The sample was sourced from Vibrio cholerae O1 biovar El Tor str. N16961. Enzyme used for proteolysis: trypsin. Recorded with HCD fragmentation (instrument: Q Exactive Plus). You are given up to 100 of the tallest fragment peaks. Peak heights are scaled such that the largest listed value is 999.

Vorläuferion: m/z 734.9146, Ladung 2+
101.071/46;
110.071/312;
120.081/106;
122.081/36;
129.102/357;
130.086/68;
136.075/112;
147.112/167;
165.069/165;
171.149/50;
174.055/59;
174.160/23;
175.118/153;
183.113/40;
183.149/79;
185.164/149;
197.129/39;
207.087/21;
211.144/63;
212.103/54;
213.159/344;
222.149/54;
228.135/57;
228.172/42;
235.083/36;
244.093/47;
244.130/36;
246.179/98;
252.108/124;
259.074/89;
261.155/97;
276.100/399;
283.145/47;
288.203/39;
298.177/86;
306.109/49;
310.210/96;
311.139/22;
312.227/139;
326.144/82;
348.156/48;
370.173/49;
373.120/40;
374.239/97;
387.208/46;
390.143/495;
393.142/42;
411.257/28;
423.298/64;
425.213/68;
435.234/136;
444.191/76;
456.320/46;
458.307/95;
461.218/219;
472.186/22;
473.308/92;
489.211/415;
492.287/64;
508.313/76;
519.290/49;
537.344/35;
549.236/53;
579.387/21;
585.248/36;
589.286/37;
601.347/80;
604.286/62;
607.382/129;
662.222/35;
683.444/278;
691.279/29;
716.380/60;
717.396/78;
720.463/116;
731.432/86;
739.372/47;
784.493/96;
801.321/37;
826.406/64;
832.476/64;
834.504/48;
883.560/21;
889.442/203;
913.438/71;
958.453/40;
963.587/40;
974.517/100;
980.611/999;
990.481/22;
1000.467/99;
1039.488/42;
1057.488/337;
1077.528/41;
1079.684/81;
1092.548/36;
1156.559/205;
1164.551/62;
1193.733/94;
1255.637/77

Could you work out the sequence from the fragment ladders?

The precursor, m/z 734.9146 with charge state 2+, has neutral mass 1467.815 Da.

y ladder as read from the C-terminus, with water plus a proton (19.018) as the base:
y1 147.112: +128.094 = K
y2 261.155: +114.043 = N
y3 374.239: +113.084 = L/I
y4 473.308: +99.069 = V
y6 683.444: +210.136 = a gap consistent with L/I + P
y7 784.493: +101.049 = T
y8 883.560: +99.067 = V
y9 980.611: +97.051 = P
y10 1079.684: +99.073 = V
y11 1193.733: +114.049 = N
Mass difference, last y ion to MH+: 275.09 = a gap consistent with M(+15.99) + Q

b series (read from the N-terminus; start 1.007, a proton):
b2 276.100: +275.093 = a gap consistent with M(+15.99) + Q
b3 390.143: +114.043 = N
b4 489.211: +99.068 = V

Sequence with mass gaps: {275.093}NVPVT{210.136}VLNK. L stands for leucine or isoleucine, which have the same mass.

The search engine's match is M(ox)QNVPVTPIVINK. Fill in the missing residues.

275.093 = M(ox)Q (calculated 275.094)
210.136 = PI (calculated 210.137)
Total: 1467.812 Da calculated, 1467.815 Da from the precursor.

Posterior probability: 0.99
Explained peaks: 147.112 is y1 | 261.155 is y2 | 374.239 is y3 | 473.308 is y4 | 683.444 is y6 | 784.493 is y7 | 883.560 is y8 | 980.611 is y9 | 1079.684 is y10 | 1193.733 is y11 | 276.100 is b2 | 390.143 is b3 | 489.211 is b4 | 129.102 is y1-18 | 130.086 is y1-17 | 244.130 is y2-17 | 963.587 is y9-17 | 212.103 is b2-64 | 259.074 is b2-17 | 326.144 is b3-64 | 373.120 is b3-17 | 425.213 is b4-64 | 472.186 is b4-17 | 461.218 is a4 | 298.177 is int(PVT) | 310.210 is int(PIV) | 411.257 is int(VTPI) | 423.298 is int(PIVI) | 508.313 is int(PVTPI) | 607.382 is int(PVTPIV) | 101.071 is imm. Q